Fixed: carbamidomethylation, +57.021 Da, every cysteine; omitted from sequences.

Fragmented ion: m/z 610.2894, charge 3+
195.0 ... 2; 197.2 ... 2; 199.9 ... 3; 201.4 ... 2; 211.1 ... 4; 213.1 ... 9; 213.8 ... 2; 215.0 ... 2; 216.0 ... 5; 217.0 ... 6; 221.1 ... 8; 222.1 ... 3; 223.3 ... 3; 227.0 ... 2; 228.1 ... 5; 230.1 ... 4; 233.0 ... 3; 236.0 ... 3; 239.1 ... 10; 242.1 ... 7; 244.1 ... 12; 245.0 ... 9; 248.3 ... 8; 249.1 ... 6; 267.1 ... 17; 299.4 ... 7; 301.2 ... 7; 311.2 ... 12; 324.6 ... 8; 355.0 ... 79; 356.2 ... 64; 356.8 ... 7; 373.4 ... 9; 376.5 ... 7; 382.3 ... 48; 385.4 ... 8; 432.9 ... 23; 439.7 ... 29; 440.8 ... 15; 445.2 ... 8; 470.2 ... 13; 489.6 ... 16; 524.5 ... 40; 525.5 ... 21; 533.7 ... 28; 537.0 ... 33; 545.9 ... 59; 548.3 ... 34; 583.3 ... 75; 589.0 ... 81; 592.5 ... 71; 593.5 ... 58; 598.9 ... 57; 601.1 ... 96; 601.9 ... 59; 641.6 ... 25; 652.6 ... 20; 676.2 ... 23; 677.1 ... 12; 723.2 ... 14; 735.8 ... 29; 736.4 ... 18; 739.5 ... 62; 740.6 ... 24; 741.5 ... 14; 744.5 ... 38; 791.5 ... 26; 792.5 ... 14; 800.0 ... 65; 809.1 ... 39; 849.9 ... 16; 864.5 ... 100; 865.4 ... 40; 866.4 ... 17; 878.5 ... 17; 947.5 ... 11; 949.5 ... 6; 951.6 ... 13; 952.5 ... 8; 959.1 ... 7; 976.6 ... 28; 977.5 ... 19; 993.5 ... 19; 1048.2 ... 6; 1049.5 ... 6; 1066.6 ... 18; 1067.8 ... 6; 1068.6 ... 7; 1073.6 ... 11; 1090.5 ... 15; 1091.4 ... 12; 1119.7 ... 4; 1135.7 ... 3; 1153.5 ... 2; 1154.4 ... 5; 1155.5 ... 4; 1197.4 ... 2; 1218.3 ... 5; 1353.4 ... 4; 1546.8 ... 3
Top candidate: VLEHM[Oxidation]LPDDSQYHTK
ID confidence: 99%
Modified residues: oxidation on M5
Calculated monoisotopic mass: 1827.8461 Da
Mass error: +0.1 ppm
Explained intensity: 29%
Bonds covered: 10 of 14
Protein match: Kinesin-like protein KIF24 (KIF24, Q5T7B8)
Measured neutral mass: 1827.846 Da
Order not fixed by the main ion series: V1-L2, H4-L6, T14-K15
Annotation:
248.3,y_2
385.4,y_3
548.3,y_4
382.3,y_6²⁺
878.5,y_7
439.7,y_7²⁺
993.5,y_8
1090.5,y_9
545.9,y_9²⁺
744.5,y_12²⁺
809.1,y_13²⁺
213.1,b_2
739.5,b_6
951.6,b_8
1066.6,b_9
533.7,b_9²⁺
1153.5,b_10
641.6,b_11²⁺
723.2,b_12²⁺
791.5,b_13²⁺
230.1,y_2-H2O
676.2,y_5 or y_11²⁺
740.6,b_6 M+1
952.5,b_8 M+1
1091.4,y_9 M+1

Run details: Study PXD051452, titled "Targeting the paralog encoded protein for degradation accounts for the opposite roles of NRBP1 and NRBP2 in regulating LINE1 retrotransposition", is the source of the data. This sample is of Homo sapiens origin. CHAPS lysis, anti-NRBP1/2 or IgG immunoprecipitation on Protein G Dynabeads, 4–12% Bis-Tris gel, in-gel trypsin digestion; nanoLC C18 on LTQ Orbitrap XL (TOP5) or Orbitrap Elite (TOP25), data-dependent acquisition. Sample conditions: strain: MCF-7; material: cells; extract: immunoprecipitate, in-gel trypsin digest. Enzyme used for proteolysis: trypsin. Fragment masses are of low resolution, good to about 0.5 m/z.